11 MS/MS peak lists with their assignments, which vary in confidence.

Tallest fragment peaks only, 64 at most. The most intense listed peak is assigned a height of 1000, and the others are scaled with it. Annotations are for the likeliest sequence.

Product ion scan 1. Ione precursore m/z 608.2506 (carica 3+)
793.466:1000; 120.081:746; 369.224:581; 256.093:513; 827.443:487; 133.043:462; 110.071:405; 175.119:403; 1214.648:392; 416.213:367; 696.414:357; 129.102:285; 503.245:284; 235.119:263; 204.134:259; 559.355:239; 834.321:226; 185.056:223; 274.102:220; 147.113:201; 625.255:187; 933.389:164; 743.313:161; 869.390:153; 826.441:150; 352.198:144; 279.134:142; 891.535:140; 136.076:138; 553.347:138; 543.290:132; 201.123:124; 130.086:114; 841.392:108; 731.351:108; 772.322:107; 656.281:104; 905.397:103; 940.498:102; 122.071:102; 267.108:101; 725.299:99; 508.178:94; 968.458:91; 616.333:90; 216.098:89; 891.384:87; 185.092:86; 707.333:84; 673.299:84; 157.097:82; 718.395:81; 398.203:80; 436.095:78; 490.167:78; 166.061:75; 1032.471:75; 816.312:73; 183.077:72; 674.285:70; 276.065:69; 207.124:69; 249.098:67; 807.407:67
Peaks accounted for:
147.11: y1+
204.13: y2+
416.21: y4+
503.25: y5+
616.33: y6+
731.35: y7+
891.38: y8+
267.11: b2+
625.26: b6+
772.32: b7+
129.10: y1-H2O+
130.09: y1-NH3+
398.20: y4-H2O+
249.10: b2-H2O+
508.18: b5-H2O+
436.10: int C(cam)C(cam)D
110.07: Imm-H
120.08: Imm-F
133.04: Imm-C(cam)
Proposed sequence: EHN(deam)GSVFC(cam)C(cam)DISPDGK (95%)
Chemical formula: C74H111N21O29S2 | Monoisotopic mass: 1821.7298 Da | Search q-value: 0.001 | Protein's organism: Spodoptera frugiperda

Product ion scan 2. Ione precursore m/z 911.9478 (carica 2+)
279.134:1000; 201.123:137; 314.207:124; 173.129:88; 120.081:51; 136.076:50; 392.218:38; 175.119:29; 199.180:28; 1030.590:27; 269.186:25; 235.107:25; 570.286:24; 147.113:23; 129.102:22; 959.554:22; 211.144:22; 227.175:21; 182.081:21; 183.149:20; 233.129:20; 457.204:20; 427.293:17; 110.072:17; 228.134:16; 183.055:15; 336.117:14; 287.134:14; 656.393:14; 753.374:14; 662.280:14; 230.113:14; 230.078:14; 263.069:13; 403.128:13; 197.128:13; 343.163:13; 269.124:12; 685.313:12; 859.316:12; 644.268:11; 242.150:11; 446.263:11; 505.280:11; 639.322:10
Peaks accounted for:
182.08: y1+
279.13: y2+
392.22: y3+
201.12: b2+
314.21: b3+
427.29: b4+
753.37: b7-NH3+
173.13: a2+
183.15: int LP-CO
199.18: int LI-CO
211.14: int LP
227.18: int LI
228.13: int IN
230.08: int ND
230.11: int TQ
242.15: int QL
263.07: int DM(ox)
269.12: int GTQ-H2O
287.13: int GTQ
343.16: int IND
457.20: int INDN
136.08: Imm-Y
Proposed sequence: SLIINDNLDM(ox)GTQLPY (35%) or SLIINDNLDM(ox)GTQIPY (35%)

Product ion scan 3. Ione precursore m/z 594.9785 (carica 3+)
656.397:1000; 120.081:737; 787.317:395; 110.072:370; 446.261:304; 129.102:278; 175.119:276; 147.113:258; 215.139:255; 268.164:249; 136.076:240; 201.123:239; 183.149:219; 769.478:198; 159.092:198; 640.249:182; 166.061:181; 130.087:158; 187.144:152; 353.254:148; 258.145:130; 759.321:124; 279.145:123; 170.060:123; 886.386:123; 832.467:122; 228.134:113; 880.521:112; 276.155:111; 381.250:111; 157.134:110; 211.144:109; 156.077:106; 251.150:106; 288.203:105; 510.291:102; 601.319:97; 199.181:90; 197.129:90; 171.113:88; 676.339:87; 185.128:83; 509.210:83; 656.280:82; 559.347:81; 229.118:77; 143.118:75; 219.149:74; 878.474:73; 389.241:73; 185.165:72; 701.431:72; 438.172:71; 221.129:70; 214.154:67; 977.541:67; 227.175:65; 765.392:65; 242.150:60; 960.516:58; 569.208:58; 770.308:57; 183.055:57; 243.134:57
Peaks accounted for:
147.11: y1+
276.16: y2+
389.24: y3+
446.26: y4+
559.35: y5+
656.40: y6+
769.48: y7+
569.21: b5+
640.25: b6+
787.32: b7+
886.39: b8+
129.10: y1-H2O+
130.09: y1-NH3+
258.15: y2-H2O+
880.52: y8-NH3+
759.32: a7+
143.12: int IG-CO
171.11: int IG
183.15: int LP-CO
211.14: int LP
214.15: int QL-CO
215.14: int LE-CO
228.13: int VQ
242.15: int QL
243.13: int LE
268.16: int PIG
381.25: int LPIG
438.17: int NHN(deam)A
510.29: int PIGLE
110.07: Imm-H
120.08: Imm-F
Proposed sequence: MNHN(deam)AAFVQLPIGLEK (50%) or MN(deam)HNAAFVQLPIGLEK (45%)

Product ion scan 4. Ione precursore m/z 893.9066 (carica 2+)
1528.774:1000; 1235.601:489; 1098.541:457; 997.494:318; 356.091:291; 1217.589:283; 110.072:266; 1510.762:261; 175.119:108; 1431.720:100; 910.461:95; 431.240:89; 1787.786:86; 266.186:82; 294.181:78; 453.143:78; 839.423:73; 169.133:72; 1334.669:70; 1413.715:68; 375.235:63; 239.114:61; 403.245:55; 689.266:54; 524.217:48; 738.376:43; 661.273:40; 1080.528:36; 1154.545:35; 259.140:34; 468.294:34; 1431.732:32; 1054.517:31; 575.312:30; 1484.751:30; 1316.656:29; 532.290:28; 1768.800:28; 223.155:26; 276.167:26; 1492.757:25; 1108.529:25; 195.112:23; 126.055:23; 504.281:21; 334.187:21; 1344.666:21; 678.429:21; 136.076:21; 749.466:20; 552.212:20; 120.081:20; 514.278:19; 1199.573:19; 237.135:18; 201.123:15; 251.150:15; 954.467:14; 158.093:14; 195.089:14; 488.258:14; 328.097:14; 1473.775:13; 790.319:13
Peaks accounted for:
175.12: y1+
276.17: y2+
375.24: y3+
504.28: y4+
575.31: y5+
738.38: y6+
839.42: y7+
910.46: y8+
997.49: y9+
1098.54: y10+
1235.60: y11+
1334.67: y12+
1431.72: y13+
1528.77: y14+
356.09: b3+
453.14: b4+
552.21: b5+
689.27: b6+
790.32: b7+
158.09: y1-NH3+
259.14: y2-NH3+
1080.53: y10-H2O+
1217.59: y11-H2O+
1316.66: y12-H2O+
1413.72: y13-H2O+
1510.76: y14-H2O+
328.10: a3+
524.22: a5+
661.27: a6+
195.11: int PP
201.12: int VT
237.14: int VH
239.11: int HT
294.18: int PPV
334.19: int PVH
431.24: int PPVH
532.29: int PPVHT
110.07: Imm-H
136.08: Imm-Y
Proposed sequence: C(pyrocam)DPPVHTSATYAEVTR (75%)

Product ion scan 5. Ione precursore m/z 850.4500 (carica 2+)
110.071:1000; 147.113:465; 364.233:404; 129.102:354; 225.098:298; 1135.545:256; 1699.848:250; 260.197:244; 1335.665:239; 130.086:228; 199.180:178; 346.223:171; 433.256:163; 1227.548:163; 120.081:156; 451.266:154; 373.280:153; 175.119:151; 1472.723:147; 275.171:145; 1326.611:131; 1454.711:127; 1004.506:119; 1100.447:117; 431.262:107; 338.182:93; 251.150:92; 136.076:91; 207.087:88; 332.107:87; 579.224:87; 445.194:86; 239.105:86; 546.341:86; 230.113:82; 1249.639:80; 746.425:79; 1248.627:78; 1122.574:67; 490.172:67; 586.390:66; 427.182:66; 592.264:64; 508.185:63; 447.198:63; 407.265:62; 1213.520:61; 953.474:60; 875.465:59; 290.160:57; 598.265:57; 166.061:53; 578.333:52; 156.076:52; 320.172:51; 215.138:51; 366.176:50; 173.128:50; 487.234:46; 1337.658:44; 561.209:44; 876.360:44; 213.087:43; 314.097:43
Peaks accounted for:
147.11: y1+
260.20: y2+
373.28: y3+
586.39: y6+
746.43: y7+
875.47: y8+
1004.51: y9+
1135.55: y10+
1248.63: y11+
1335.67: y12+
1472.72: y13+
364.23: b3+
451.27: b4+
953.47: b8+
1227.55: b11+
1326.61: b12+
129.10: y1-H2O+
130.09: y1-NH3+
1454.71: y13-H2O+
346.22: b3-H2O+
433.26: b4-H2O+
546.34: b5-H2O+
199.18: a2+
207.09: int HS-H2O
225.10: int HS
251.15: int IH
320.17: int IHS-H2O
338.18: int IHS
110.07: Imm-H
1249.64: y11+ iso1
Proposed sequence: LIHSIMEEC(cam)GGVLIK isolated at M+1 (99%)
Chemical formula: C74H127N19O22S2 | Monoisotopic mass: 1697.8844 Da | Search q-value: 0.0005

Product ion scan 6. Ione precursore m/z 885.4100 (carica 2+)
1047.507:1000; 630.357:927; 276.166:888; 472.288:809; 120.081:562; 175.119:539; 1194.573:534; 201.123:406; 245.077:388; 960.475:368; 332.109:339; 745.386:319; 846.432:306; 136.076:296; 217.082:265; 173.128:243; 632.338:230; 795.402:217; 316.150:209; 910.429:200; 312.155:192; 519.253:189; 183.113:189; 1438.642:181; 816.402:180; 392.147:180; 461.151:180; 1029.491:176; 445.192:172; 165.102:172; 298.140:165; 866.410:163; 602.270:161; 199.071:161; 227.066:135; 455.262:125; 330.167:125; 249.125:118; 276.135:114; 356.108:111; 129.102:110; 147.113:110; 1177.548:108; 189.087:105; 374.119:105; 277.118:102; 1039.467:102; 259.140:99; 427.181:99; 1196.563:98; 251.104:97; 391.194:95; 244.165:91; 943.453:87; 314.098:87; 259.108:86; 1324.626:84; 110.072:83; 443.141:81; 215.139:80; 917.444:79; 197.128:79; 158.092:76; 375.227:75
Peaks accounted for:
175.12: y1+
276.17: y2+
472.29: y4+
630.36: y6+
745.39: y7+
846.43: y8+
960.48: y9+
1047.51: y10+
1194.57: y11+
1438.64: y13+
201.12: b2+
330.17: b3+
445.19: b4+
158.09: y1-NH3+
259.14: y2-NH3+
455.26: y4-NH3+
943.45: y9-NH3+
1029.49: y10-H2O+
1177.55: y11-NH3+
183.11: b2-H2O+
312.16: b3-H2O+
427.18: b4-H2O+
173.13: a2+
189.09: int SE-CO
197.13: int PV
199.07: int SE-H2O
217.08: int SE
227.07: int ED-H2O
245.08: int ED
249.13: int EF-CO
259.11: int EF-H2O
277.12: int EF
314.10: int SED-H2O
332.11: int SED
356.11: int EDE-H2O
374.12: int EDE
392.15: int DEF
461.15: int SEDE
120.08: Imm-F
Proposed sequence: LSEDEFSNTDGTPVTR isolated at M+2 (99%)
Chemical formula: C73H114N20O31 | Monoisotopic mass: 1766.7959 Da | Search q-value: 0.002

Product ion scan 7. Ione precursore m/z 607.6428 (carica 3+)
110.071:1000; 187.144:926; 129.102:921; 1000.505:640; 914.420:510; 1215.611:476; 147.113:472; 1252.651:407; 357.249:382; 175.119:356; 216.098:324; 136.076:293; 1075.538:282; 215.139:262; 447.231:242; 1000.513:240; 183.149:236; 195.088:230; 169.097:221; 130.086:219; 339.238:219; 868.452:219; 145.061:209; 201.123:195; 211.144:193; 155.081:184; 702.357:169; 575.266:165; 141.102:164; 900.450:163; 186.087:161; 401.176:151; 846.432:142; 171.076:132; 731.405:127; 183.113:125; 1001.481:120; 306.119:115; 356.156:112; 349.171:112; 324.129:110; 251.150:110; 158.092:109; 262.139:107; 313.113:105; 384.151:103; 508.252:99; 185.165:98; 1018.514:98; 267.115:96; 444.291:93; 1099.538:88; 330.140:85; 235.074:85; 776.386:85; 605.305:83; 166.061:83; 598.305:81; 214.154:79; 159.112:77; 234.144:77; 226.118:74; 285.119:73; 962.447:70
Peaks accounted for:
147.11: y1+
262.14: y2+
349.17: y3+
575.27: y5+
914.42: y8+
1252.65: y11+
145.06: b2+
216.10: b3+
330.14: b4+
401.18: b5+
129.10: y1-H2O+
130.09: y1-NH3+
702.36: y13-NH3++
313.11: b4-NH3+
384.15: b5-NH3+
339.24: int PLK
Proposed sequence: SGANAPAPLKPQNPESN(deam)K (99%)
Chemical formula: C77H125N23O28 | Monoisotopic mass: 1819.9064 Da | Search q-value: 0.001

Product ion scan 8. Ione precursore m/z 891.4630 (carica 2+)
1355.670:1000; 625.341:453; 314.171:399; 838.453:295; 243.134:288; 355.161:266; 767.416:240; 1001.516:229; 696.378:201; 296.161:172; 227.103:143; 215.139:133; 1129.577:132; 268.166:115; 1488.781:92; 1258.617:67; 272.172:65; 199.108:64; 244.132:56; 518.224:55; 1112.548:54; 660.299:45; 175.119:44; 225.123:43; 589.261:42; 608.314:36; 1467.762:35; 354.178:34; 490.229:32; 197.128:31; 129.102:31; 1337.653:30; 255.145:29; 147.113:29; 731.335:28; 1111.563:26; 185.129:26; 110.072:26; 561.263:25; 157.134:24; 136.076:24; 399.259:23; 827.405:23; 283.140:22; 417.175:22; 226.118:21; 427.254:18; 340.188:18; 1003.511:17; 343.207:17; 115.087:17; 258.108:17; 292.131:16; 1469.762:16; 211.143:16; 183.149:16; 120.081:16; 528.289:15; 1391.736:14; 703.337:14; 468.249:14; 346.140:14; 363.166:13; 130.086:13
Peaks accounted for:
175.12: y1+
272.17: y2+
343.21: y3+
528.29: y6+
625.34: y7+
696.38: y8+
767.42: y9+
838.45: y10+
1001.52: y11+
1129.58: y12+
1258.62: y13+
1355.67: y14+
243.13: b2+
314.17: b3+
427.25: b4+
255.15: y2-NH3+
608.31: y7-NH3+
1112.55: y12-NH3+
1337.65: y14-H2O+
225.12: b2-H2O+
296.16: b3-H2O+
215.14: a2+
399.26: a4+
157.13: int LA-CO
183.15: int LP-CO
185.13: int LA
199.11: int PE-CO
211.14: int LP
226.12: int APG
227.10: int PE
258.11: int EQ
283.14: int APGG
292.13: int QY
340.19: int LPE
354.18: int PGGAA
355.16: int PEQ
363.17: int QYA
468.25: int LPEQ
518.22: int PEQY
589.26: int PEQYA
660.30: int PEQYAA
136.08: Imm-Y
Proposed sequence: ELALPEQYAAAPGGAAPR (99%)
Chemical formula: C79H124N22O25 | Monoisotopic mass: 1780.9108 Da | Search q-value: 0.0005 | Protein's organism: Spodoptera frugiperda

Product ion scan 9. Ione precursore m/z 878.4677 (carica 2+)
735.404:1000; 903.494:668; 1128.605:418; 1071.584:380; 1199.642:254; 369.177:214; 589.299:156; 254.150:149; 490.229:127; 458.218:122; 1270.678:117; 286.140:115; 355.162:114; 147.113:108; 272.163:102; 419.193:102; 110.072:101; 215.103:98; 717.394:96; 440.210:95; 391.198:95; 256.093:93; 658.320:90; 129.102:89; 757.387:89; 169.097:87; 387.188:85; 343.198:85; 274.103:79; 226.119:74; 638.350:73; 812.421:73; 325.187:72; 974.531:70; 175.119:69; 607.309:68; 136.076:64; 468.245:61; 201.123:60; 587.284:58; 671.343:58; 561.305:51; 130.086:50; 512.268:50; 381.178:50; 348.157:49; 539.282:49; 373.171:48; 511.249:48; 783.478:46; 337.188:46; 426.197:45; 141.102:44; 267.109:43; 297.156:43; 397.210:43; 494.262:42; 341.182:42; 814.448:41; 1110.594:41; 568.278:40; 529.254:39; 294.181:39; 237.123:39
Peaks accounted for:
147.11: y1+
735.40: y7+
903.49: y9+
974.53: y10+
1071.58: y11+
1128.61: y12+
1199.64: y13+
1270.68: y14+
215.10: b2+
286.14: b3+
373.17: b4+
129.10: y1-H2O+
130.09: y1-NH3+
355.16: b4-H2O+
468.25: b5-H2O+
539.28: b6-H2O+
141.10: int PA-CO
169.10: int PA
201.12: int SL
226.12: int AGP
254.15: int ASL-H2O
256.09: int DAS-H2O
272.16: int ASL
274.10: int DAS
297.16: int AAGP
337.19: int PAPA
343.20: int ASLA
348.16: int AP(ox)Y
387.19: int DASL
419.19: int AP(ox)YA
490.23: int P(ox)YAAA
587.28: int PAP(ox)YAA
589.30: int P(ox)YAAAV
136.08: Imm-Y
Proposed sequence: VDASLAAGPAPAP(ox)YAAAVK (40%)

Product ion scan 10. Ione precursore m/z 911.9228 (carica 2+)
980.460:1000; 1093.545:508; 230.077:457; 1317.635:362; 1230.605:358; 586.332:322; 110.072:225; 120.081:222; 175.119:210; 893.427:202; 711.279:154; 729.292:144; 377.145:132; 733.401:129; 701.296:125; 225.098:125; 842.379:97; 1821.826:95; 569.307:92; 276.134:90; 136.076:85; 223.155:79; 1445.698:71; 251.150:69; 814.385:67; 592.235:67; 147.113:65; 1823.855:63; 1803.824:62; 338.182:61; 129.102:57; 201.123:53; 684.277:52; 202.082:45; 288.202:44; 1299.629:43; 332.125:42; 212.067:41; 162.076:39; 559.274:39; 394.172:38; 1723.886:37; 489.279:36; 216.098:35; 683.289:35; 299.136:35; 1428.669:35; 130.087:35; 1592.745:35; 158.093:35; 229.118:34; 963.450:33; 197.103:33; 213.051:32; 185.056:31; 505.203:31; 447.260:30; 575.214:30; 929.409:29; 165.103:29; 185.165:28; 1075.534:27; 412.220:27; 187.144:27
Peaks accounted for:
175.12: y1+
288.20: y2+
489.28: y4+
586.33: y5+
733.40: y6+
893.43: y7+
980.46: y8+
1093.55: y9+
1230.61: y10+
1317.64: y11+
1445.70: y12+
230.08: b2+
377.15: b3+
505.20: b4+
592.24: b5+
729.29: b6+
842.38: b7+
929.41: b8+
158.09: y1-NH3+
569.31: y5-NH3+
1075.53: y9-H2O+
1299.63: y11-H2O+
1428.67: y12-NH3+
212.07: b2-H2O+
213.05: b2-NH3+
575.21: b5-NH3+
711.28: b6-H2O+
202.08: a2+
701.30: a6+
814.39: a7+
1821.83: prec+
197.10: int SH-CO
201.12: int IS
216.10: int QS
223.16: int HI-CO
225.10: int SH
251.15: int HI
276.13: int FQ
299.14: int PSN
338.18: int SHI
412.22: int PSNL
110.07: Imm-H
120.08: Imm-F
Proposed sequence: DNFQSHISC(cam)FPSNLR isolated at M+1 (99%)
Chemical formula: C78H116N24O25S | Monoisotopic mass: 1820.8264 Da | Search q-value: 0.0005

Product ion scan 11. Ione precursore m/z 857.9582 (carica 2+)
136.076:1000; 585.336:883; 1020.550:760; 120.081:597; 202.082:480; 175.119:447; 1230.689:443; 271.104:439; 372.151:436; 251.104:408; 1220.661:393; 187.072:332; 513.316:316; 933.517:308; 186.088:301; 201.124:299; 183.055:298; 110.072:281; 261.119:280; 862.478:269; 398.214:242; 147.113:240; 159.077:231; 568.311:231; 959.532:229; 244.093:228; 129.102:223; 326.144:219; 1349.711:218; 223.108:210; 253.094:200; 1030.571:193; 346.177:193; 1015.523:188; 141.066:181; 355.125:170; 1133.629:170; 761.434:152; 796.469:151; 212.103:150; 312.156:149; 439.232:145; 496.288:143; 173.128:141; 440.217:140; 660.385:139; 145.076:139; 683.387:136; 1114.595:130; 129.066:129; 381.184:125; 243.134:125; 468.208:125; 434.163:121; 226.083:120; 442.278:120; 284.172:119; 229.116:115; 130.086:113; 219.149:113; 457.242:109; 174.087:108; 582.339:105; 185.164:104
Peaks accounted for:
147.11: y1+
284.17: y2+
398.21: y3+
582.34: y5+
683.39: y6+
796.47: y7+
959.53: y8+
1030.57: y9+
1230.69: y11+
187.07: b2+
244.09: b3+
372.15: b4+
129.10: y1-H2O+
130.09: y1-NH3+
226.08: b3-H2O+
355.13: b4-NH3+
468.21: b5-NH3+
159.08: a2+
110.07: Imm-H
136.08: Imm-Y
Proposed sequence: N(deam)AGQISLAYLTAINHK (85%)
Chemical formula: C76H123N21O24 | Monoisotopic mass: 1713.9050 Da | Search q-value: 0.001

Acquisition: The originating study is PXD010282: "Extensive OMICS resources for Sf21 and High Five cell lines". The study covers Spodoptera frugiperda and Trichoplusia ni. Digest: trypsin. Fragment peaks have been charge-reduced to 1+ wherever their charge could be determined.